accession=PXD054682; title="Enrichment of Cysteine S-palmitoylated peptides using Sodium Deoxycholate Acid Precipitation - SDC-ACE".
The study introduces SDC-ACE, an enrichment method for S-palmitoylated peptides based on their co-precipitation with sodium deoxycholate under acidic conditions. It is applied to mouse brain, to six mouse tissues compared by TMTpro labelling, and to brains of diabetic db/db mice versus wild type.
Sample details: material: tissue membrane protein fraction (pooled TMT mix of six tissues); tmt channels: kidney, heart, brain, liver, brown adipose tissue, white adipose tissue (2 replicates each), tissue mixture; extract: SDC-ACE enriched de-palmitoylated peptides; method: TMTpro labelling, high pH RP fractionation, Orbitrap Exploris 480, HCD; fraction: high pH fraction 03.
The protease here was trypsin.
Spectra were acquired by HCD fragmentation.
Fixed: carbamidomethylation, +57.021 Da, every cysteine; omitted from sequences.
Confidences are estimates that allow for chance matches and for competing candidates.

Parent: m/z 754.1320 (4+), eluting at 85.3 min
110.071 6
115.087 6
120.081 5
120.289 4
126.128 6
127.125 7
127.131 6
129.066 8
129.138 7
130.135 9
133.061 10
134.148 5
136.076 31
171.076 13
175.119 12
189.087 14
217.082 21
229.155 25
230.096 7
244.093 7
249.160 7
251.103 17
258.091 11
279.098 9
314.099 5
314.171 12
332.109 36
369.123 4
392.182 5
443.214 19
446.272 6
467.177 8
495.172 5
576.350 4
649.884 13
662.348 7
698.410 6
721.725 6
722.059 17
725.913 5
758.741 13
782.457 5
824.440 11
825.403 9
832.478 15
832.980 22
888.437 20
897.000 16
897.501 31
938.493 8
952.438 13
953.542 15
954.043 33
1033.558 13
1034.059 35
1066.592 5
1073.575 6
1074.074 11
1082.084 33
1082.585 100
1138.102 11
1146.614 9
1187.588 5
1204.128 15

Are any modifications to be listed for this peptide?
Negative.

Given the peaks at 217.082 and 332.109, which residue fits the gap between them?
They sit 115.027 apart, and that matches aspartate (D) (residue mass 115.027).

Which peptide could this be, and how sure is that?
TDDYLDQPCLETINRIKLYSESLAR - 99%

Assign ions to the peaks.
ion	m/z
imm(Y)	136.076
y1	175.119
a2	189.087
b2	217.082
b3-H2O	314.099
b3	332.109
internal DYL	392.182
y4	446.272
a4	467.177
b4	495.172
y6	662.348
y18³⁺	721.725
y7	825.403
y14²⁺	832.478
y14²⁺ 13C	832.980
y15²⁺	897.000
y15²⁺ 13C	897.501
y8	938.493
y16²⁺	953.542
y16²⁺ 13C	954.043
y17²⁺	1033.558
y9	1066.592
y18-NH3²⁺	1073.575
y18-NH3²⁺ 13C	1074.074
y18²⁺	1082.084

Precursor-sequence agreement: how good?
Error in ppm: +4.2 (calculated m/z 754.1288).

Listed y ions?
y1, y4, y6, y7, y8, y9, y14, y15, y16, y17 and y18.

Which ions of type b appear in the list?
b2, b3 and b4.

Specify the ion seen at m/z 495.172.
m/z 495.172 = b4; the first 4 residues (TDDY), charge 1+.